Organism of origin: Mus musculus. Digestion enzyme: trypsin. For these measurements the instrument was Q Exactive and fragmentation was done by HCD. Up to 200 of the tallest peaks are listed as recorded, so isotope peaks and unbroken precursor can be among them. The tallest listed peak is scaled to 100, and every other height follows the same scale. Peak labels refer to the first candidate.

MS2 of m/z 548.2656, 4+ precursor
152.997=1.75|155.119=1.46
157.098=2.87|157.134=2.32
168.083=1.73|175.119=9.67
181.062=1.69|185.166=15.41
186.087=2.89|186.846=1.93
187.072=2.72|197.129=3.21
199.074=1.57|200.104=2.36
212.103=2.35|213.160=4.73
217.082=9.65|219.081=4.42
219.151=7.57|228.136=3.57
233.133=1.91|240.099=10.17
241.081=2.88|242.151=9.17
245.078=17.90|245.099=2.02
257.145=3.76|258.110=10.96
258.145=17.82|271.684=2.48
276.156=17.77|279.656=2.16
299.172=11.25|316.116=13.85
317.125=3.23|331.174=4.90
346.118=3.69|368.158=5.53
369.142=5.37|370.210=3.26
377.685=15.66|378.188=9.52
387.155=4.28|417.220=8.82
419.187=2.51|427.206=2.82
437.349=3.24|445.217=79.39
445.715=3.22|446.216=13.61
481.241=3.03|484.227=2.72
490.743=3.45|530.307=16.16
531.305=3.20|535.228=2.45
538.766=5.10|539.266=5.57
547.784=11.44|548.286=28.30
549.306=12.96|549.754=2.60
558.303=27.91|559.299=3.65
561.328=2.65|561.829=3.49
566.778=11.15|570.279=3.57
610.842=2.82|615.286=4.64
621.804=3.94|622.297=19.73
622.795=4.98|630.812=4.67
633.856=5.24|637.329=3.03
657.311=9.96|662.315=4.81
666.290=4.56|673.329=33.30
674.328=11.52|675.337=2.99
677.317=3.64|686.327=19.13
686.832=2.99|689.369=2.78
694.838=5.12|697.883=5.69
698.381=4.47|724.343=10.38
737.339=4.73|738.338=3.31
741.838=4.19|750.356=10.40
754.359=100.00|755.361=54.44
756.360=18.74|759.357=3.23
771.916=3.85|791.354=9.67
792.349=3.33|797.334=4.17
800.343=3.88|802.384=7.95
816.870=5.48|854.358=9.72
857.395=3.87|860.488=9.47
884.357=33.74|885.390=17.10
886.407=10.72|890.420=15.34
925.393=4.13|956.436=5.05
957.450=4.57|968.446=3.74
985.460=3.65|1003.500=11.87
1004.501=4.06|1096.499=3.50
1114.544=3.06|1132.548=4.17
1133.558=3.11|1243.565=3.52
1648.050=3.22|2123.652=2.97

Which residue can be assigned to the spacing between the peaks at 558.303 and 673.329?
gap=115.026; residue=aspartate (D); residue mass=115.027

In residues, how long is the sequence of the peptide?
18 residues in total.

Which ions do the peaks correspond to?
y2: 276.156
y5: 662.315
y6: 791.354
y7: 890.420
y8: 1003.500
y9: 1132.548
y9^2+: 566.778
y10^2+: 630.812
y11^2+: 694.838
y12^2+: 759.357
y13^2+: 816.870
b3: 331.174
b4: 445.217
b5: 558.303
b5^2+: 279.656
b6: 673.329
b7: 802.384
y2-H2O: 258.145
y4-NH3^2+: 245.099
y9-H2O: 1114.544
y10-NH3: 1243.565
y10-H2O^2+: 621.804
y10-NH3^2+: 622.297
y11-NH3^2+: 686.327
y12-H2O^2+: 750.356
b4-H2O: 427.206
a4: 417.220
a5: 530.307
b4 isotope: 446.216
y10-NH3^2+ isotope: 622.795
b6 isotope: 674.328
b6 2nd isotope: 675.337
y11-NH3^2+ isotope: 686.832
y8 isotope: 1004.501
y9 isotope: 1133.558

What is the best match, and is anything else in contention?
#1 RSSNLDEQQELVERDDEK (prob. 0.99)

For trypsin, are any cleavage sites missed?
The count is 2, after R1 and R14.

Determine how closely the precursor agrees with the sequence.
Calculation gives m/z 548.2622, hence an error of +6.2 ppm.